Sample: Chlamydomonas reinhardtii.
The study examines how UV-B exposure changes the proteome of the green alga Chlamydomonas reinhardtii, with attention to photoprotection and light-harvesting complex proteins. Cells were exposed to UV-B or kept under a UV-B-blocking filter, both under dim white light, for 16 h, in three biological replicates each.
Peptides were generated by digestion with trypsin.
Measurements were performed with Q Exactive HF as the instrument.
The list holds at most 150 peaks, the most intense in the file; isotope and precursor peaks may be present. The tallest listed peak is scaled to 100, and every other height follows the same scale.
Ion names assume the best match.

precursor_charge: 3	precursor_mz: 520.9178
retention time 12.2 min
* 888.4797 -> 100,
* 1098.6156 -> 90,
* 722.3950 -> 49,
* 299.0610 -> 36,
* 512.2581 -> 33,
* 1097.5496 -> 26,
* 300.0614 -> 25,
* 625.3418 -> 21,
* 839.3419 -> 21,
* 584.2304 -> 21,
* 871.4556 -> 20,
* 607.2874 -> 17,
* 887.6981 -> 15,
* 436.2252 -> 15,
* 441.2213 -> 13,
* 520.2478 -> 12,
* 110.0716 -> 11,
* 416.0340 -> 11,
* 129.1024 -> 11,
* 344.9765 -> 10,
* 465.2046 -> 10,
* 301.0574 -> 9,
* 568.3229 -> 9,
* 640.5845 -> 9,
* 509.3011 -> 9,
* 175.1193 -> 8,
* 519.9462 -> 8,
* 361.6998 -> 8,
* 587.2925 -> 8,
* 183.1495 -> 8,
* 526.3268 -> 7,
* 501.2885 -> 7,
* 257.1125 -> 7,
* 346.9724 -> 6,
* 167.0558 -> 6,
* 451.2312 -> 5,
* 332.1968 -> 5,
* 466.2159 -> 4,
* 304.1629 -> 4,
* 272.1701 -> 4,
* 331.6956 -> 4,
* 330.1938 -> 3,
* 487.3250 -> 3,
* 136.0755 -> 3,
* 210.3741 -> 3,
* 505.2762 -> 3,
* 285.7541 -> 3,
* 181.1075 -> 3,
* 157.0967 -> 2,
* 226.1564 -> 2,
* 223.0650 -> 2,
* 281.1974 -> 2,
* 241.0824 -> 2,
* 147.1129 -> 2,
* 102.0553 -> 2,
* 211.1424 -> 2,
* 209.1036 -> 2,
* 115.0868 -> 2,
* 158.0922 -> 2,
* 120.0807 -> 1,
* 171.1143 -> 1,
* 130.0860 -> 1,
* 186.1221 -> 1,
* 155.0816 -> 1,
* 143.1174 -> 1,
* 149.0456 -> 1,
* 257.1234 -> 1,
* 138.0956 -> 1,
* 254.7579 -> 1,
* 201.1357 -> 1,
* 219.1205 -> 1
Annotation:
ion	m/z
y1	175.1193
y2	304.1629
y3	441.2213
y4	512.2581
y5	625.3418
y6	722.3950
y6^2+	361.6998
y1-NH3	158.0922
a2	157.0967
int(IAHE)	451.2312
int(PQDGAD)	584.2304
imm(E)	102.0553
imm(H)	110.0716
Leading candidate: SPAPQDGADPIAHER (0.90)
Molecular formula: C65H101N21O24 | Protein match: Uncharacterized protein (CHLRE_06g273450v5, A0A2K3DNJ9) | Organism: Chlamydomonas reinhardtii